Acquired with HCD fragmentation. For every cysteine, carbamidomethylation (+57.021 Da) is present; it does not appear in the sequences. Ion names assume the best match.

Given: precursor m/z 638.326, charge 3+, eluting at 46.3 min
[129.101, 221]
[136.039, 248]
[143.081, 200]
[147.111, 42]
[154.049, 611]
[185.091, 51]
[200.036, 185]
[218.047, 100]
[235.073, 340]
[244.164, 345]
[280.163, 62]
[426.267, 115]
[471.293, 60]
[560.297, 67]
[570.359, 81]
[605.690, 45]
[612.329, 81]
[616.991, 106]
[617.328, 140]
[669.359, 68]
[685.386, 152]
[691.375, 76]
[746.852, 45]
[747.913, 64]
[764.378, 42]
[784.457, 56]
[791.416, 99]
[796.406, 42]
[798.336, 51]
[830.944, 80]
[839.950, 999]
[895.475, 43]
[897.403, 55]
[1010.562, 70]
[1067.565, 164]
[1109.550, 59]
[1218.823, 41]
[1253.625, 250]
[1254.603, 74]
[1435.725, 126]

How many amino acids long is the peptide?
Number of residues: 18.

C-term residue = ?
It is lysine (K).

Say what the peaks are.
129.101 is y1-H2O, 147.111 is y1, 185.091 is PS internal, 235.073 is b2, 244.164 is y2, 426.267 is PSLK internal, 471.293 is y4, 570.359 is y5, 612.329 is PSLKGE internal, 616.991 is precursor-CH4SO³⁺, 617.328 is precursor-CH4SO³⁺ M+1, 685.386 is y6, 691.375 is y13²⁺, 747.913 is y14²⁺, 784.457 is y7, 791.416 is y15²⁺, 830.944 is y16-H2O²⁺, 839.950 is y16²⁺, 895.475 is y8-H2O, 1010.562 is y9, 1067.565 is y10, 1253.625 is y12

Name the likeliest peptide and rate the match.
1. SM[Oxidation]PSLKGEGPEVDVNLPK (confident)